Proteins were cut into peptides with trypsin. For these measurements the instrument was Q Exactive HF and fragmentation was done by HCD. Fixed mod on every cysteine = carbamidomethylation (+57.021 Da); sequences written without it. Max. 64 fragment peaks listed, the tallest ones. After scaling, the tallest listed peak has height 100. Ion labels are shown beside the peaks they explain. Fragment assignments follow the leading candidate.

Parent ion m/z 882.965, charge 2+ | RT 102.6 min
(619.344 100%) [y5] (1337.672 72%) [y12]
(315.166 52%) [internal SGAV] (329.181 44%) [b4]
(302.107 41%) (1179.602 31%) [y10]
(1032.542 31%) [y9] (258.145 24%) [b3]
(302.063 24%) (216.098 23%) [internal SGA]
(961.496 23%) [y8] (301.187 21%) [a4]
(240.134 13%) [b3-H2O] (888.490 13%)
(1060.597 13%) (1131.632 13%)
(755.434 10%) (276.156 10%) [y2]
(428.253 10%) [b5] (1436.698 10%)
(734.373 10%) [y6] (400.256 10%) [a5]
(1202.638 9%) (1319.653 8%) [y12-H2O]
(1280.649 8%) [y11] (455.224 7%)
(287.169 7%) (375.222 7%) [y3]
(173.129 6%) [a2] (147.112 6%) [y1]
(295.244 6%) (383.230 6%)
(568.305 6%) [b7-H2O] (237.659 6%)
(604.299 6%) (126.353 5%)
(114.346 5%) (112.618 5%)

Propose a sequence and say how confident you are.
1. ISGAVGTFANIDPFVEK (0.99)